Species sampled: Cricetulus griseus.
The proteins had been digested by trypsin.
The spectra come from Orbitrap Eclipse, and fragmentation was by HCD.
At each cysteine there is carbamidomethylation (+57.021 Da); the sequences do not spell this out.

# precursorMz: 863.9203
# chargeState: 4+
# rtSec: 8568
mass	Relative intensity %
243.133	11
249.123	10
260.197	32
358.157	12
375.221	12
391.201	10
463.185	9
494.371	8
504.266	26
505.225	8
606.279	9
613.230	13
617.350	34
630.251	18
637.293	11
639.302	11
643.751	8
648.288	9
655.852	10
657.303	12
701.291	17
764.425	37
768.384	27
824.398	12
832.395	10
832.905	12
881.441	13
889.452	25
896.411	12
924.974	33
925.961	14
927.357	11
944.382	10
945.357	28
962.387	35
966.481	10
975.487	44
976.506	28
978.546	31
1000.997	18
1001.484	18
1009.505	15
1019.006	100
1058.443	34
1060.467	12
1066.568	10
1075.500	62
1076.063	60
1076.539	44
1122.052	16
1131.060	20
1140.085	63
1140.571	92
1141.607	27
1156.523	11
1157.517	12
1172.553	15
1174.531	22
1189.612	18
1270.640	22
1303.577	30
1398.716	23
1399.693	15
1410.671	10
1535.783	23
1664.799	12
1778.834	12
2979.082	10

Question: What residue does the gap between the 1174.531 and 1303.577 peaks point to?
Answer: Taking the difference yields 129.046, in agreement with glutamate (E), residue mass 129.043.

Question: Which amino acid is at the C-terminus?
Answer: Lysine [K].

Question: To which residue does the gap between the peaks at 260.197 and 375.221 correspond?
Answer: Spacing 115.024 -> aspartate (D), residue mass 115.027.

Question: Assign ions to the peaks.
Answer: 243.133 [internal EL]; 249.123 [internal TF]; 260.197 [y2]; 358.157 [internal DEL]; 375.221 [y3]; 504.266 [y4]; 505.225 [internal FLED]; 617.350 [y5]; 630.251 [b6-NH3]; 701.291 [b7-NH3]; 764.425 [y6]; 768.384 [y12 2+]; 824.398 [y13-NH3 2+]; 832.905 [y13 2+]; 889.452 [y14 2+]; 924.974 [y15 2+]; 944.382 [b9-H2O]; 945.357 [b9-NH3]; 962.387 [b9]; 966.481 [y16-H2O 2+]; 975.487 [y16 2+]; 978.546 [y8]; 1019.006 [y17 2+]; 1058.443 [b10-NH3]; 1066.568 [y18-H2O 2+]; 1131.060 [y19-H2O 2+]; 1140.085 [y19 2+]; 1141.607 [y9]; 1156.523 [b21 2+]; 1157.517 [b11-NH3]; 1174.531 [b11]; 1189.612 [y20 2+]; 1270.640 [y10]; 1303.577 [b12]; 1398.716 [y11]; 1535.783 [y12]; 1664.799 [y13]

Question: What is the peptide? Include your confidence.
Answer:
1) GVDNNFADELVELSTALEHQEYITFLEDLK	99%

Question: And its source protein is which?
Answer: Complement component 1 Q subcomponent-binding protein, mitochondrial (C1qbp, A0A3L7GNH2), residues 243 to 272 (not unique: other genes encoding it, 1).

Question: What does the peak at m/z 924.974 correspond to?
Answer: The identity of the m/z 924.974 peak is y15 2+: the last 15 residues (ALEHQEYITFLEDLK), charge 2+.